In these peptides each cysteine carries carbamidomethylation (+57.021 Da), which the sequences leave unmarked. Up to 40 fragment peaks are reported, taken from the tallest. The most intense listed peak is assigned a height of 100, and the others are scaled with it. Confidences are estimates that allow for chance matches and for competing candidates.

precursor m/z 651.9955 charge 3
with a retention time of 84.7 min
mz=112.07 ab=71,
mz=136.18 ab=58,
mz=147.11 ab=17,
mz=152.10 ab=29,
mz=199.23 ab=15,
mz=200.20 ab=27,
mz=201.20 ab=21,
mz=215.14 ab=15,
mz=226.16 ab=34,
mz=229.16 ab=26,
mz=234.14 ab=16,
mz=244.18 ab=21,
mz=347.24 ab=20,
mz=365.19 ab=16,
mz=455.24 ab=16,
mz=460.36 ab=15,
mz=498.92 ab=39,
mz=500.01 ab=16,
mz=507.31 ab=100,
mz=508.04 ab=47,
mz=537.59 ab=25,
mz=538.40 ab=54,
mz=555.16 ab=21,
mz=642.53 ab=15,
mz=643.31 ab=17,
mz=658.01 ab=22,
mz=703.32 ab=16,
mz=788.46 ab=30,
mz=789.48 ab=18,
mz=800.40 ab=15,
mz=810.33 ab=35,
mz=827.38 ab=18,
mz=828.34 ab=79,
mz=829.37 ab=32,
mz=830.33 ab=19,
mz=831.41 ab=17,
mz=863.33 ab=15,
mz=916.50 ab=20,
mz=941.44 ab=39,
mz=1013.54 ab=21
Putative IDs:
#1 NLHCSSELPQNDVLLSK | 0.99
Chemical formula: C82H136N24O29S | Error: +1.1 ppm | Explained intensity: 42% | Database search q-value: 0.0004 | Observed mass: 1952.965 Da | Residues whose order the peaks leave open: N1-H3, C4-E7, N11-V13
Annotated peaks:
mz,ion
507.31,y9++
828.34,b7
941.44,b8
810.33,b7-H2O
829.37,b7 iso1
788.46,y7
200.20,a2
1013.54,y9
916.50,y8
347.24,y3
789.48,y7 iso1
147.11,y1
365.19,b3
234.14,y2
460.36,y4

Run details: The digesting enzyme was trypsin. For these spectra the fragmentation method was HCD. The fragment scans are low resolution (about ±0.5 m/z).